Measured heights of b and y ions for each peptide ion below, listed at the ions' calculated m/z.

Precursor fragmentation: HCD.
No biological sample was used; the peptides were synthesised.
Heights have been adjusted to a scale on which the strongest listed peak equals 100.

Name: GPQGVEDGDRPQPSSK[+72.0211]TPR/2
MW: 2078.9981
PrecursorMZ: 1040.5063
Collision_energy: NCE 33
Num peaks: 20
155.081 4 b(2)
175.119 5 y(1)
272.172 7 y(2)
283.140 3 b(3)
340.162 5 b(4)
439.230 4 b(5)
568.273 2 b(6)
613.336 45 y(10)^2+
683.299 2 b(7)
699.360 100 y(12)^2+
756.874 7 y(13)^2+
821.395 3 y(14)^2+
844.452 10 y(7)
855.348 3 b(9)
899.440 6 y(16)^2+
963.469 4 y(17)^2+
1011.449 6 b(10)
1069.564 28 y(9)
1225.665 4 y(10)
1808.841 3 b(17)

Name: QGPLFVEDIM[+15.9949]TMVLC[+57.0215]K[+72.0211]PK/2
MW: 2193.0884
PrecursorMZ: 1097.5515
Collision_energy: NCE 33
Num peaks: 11
147.113 59 y(1)
186.087 3 b(2)
244.166 8 y(2)
283.140 100 b(3)
396.224 31 b(4)
886.430 5 b(8)
999.515 8 b(9)
1378.638 9 b(12)
1477.707 6 b(13)
1552.742 6 y(12)
1798.879 12 y(14)

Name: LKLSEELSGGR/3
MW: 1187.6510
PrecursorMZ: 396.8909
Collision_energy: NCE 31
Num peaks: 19
175.119 49 y(1)
188.601 10 y(4)^2+
221.655 1 b(4)^2+
232.140 37 y(2)
242.186 6 b(2)
245.143 3 y(5)^2+
289.162 41 y(3)
350.697 5 b(6)^2+
355.270 1 b(3)
376.194 100 y(4)
442.302 2 b(4)
489.278 13 y(5)
538.291 5 y(10)^2+
571.345 5 b(5)
700.388 15 b(6)
747.363 1 y(7)
813.472 1 b(7)
834.395 4 y(8)
947.479 1 y(9)

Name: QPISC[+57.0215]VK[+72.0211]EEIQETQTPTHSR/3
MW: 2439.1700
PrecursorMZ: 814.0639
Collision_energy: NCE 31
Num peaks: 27
175.119 69 y(1)
226.119 7 b(2)
262.151 29 y(2)
299.159 17 y(5)^2+
339.203 9 b(3)
349.683 5 y(6)^2+
426.235 2 b(4)
464.236 12 y(8)^2+
500.258 10 y(4)
528.757 2 y(9)^2+
597.310 100 y(5)
649.328 4 y(11)^2+
698.358 46 y(6)
713.850 5 y(12)^2+
778.371 13 y(13)^2+
807.888 1 b(13)^2+
826.417 41 y(7)
878.429 29 y(14)^2+
927.464 53 y(8)
927.963 28 y(15)^2+
1007.979 2 y(16)^2+
1056.507 65 y(9)
1143.535 7 b(9)
1184.565 40 y(10)
1297.650 6 y(11)
1426.692 1 y(12)
1614.768 1 b(13)

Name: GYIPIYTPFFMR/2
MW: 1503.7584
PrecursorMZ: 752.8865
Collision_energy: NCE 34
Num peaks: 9
175.119 18 y(1)
221.092 17 b(2)
431.229 2 b(4)
586.302 4 y(9)^2+
697.349 37 y(5)
798.397 22 y(6)
961.460 79 y(7)
1074.544 17 y(8)
1171.597 100 y(9)

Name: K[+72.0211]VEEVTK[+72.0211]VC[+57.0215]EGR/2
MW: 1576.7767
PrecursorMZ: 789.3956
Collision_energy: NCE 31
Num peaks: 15
175.119 15 y(1)
232.140 29 y(2)
300.192 100 b(2)
361.183 13 y(3)
429.234 50 b(3)
510.761 1 y(8)^2+
521.214 1 y(4)
558.277 43 b(4)
639.803 1 y(10)^2+
657.345 11 b(5)
758.393 9 b(6)
820.398 1 y(6)
921.446 1 y(7)
958.509 4 b(7)
1377.668 1 y(11)

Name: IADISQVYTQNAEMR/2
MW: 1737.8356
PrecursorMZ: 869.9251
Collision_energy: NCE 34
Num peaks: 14
175.119 31 y(1)
185.128 13 b(2)
300.155 80 b(3)
306.159 20 y(2)
435.202 7 y(3)
506.239 6 y(4)
620.282 11 y(5)
748.341 11 y(6)
849.388 29 y(7)
1012.452 100 y(8)
1111.520 52 y(9)
1239.579 26 y(10)
1326.611 66 y(11)
1439.695 5 y(12)

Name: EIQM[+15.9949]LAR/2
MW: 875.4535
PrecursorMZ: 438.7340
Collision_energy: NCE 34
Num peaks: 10
175.119 90 y(1)
243.134 7 b(2)
246.156 100 y(2)
317.671 5 y(5)^2+
359.240 100 y(3)
374.213 3 y(6)^2+
506.276 63 y(4)
631.312 17 b(5)
634.334 75 y(5)
747.418 3 y(6)

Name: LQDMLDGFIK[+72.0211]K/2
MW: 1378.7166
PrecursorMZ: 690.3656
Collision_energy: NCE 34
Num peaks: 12
147.113 25 y(1)
242.150 54 b(2)
347.229 100 y(2)
357.177 82 b(3)
460.313 37 y(3)
488.217 6 b(4)
607.381 8 y(4)
664.403 61 y(5)
779.430 60 y(6)
892.514 40 y(7)
1023.554 28 y(8)
1138.581 89 y(9)

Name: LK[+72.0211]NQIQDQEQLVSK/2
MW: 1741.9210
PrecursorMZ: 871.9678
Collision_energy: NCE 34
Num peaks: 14
147.113 26 y(1)
234.145 71 y(2)
314.207 100 b(2)
333.213 34 y(3)
428.250 22 b(3)
446.297 22 y(4)
556.309 35 b(4)
574.356 15 y(5)
669.393 9 b(5)
831.457 20 y(7)
946.484 33 y(8)
1074.543 54 y(9)
1187.627 50 y(10)
1429.728 43 y(12)

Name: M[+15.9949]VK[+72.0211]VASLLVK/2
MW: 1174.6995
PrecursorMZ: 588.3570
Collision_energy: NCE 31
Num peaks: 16
147.113 100 y(1)
246.181 39 y(2)
247.111 14 b(2)
352.686 1 b(6)^2+
359.265 12 y(3)
447.227 51 b(3)
465.305 6 y(8)^2+
472.349 4 y(4)
559.381 18 y(5)
617.333 7 b(5)
630.419 50 y(6)
729.487 60 y(7)
817.449 8 b(7)
929.603 54 y(8)
930.533 5 b(8)
1028.671 5 y(9)

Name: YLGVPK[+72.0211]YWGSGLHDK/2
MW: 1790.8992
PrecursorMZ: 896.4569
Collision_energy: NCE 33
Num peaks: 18
147.113 3 y(1)
262.140 4 y(2)
277.155 52 b(2)
334.176 72 b(3)
399.199 12 y(3)
433.245 4 b(4)
512.283 2 y(4)
569.304 7 y(5)
631.812 3 y(10)^2+
656.336 6 y(6)
680.338 43 y(11)^2+
713.358 21 y(7)
729.872 1 y(12)^2+
899.437 22 y(8)
1062.500 32 y(9)
1262.616 10 y(10)
1359.669 100 y(11)
1515.759 8 y(13)

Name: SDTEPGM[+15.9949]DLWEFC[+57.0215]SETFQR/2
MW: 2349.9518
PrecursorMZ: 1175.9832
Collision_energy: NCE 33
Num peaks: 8
175.119 100 y(1)
203.066 21 b(2)
303.178 18 y(2)
304.114 18 b(3)
450.246 22 y(3)
551.294 51 y(4)
767.368 35 y(6)
927.399 18 y(7)

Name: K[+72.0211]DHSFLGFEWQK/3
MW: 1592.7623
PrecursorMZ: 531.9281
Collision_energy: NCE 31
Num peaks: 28
138.089 7 y(2)^2+
147.113 100 y(1)
227.108 19 b(3)^2+
270.624 10 b(4)^2+
275.171 41 y(2)
316.150 36 b(2)
344.158 16 b(5)^2+
369.184 34 y(5)^2+
397.695 3 y(6)^2+
400.701 9 b(6)^2+
453.209 27 b(3)
454.237 17 y(7)^2+
461.251 90 y(3)
540.241 46 b(4)
567.267 2 b(9)^2+
571.287 9 y(9)^2+
590.293 69 y(4)
639.817 10 y(10)^2+
687.310 71 b(5)
724.336 8 b(11)^2+
737.362 55 y(5)
794.383 96 y(6)
800.394 20 b(6)
857.415 40 b(7)
907.467 22 y(7)
1004.484 5 b(8)
1133.526 6 b(9)
1319.605 1 b(10)